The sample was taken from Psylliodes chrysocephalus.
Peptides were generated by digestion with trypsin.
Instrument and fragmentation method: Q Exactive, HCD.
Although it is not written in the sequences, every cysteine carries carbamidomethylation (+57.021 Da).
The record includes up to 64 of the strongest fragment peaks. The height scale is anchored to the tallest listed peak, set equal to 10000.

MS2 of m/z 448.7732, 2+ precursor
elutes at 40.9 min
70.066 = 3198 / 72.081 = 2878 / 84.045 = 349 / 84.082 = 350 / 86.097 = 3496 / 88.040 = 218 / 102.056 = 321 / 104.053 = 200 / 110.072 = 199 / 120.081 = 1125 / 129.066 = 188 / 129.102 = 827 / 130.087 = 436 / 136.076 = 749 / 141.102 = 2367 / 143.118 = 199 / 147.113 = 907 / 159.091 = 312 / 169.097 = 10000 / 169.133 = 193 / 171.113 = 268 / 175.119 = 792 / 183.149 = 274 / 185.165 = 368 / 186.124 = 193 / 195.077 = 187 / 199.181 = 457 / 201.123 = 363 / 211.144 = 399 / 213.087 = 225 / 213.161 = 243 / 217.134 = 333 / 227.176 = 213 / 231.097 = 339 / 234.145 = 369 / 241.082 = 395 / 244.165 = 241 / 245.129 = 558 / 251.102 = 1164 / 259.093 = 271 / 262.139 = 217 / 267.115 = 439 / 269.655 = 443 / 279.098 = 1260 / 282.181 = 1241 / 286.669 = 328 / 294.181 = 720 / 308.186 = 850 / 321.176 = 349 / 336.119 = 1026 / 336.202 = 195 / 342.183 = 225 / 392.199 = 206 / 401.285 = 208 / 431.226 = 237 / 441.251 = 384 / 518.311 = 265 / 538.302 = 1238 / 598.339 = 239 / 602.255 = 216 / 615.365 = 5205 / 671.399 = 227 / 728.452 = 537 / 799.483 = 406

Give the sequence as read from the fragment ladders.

Precursor m/z 448.7732, charge 2+, neutral mass 895.532 Da.

Reading from the C-terminal end, the y series starts at water plus a proton (19.018):
y1 175.119: +156.101 = R
y? 518.311: +343.192 = an open gap
y? 615.365: +97.054 = P
y? 728.452: +113.087 = L/I
y? 799.483: +71.031 = A
What remains between the final y ion and the whole peptide (MH+)? 97.06 = P

b fragments, read from the N-terminus, starting with one proton (1.007):
b2 169.097: +168.090 = tentatively A + P, order unknown
b3 282.181: +113.084 = L/I

These steps get as far as PALP[343.192 Da]R, leaving the gaps open. L is written for L/I.

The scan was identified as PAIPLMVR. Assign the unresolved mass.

The gap of 343.192 is LMV, calculated 343.193.
Whole peptide: calculated 895.531 Da, measured 895.532.

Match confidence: 98%
Peak annotations: 175.119 is y1 +R | 518.311 is y4 +LMV | 615.365 is y5 +P | 308.186 is y5^2 | 728.452 is y6 +I | 799.483 is y7 +A | 169.097 is b2 +PA | 282.181 is b3 +I | 598.339 is y5-17 | 141.102 is a2 | 183.149 is int(IP-28) | 211.144 is int(IP) | 342.183 is int(PLM) | 441.251 is int(PLMV) | 70.066 is immonium P | 72.081 is immonium V | 86.097 is immonium L/I | 104.053 is immonium M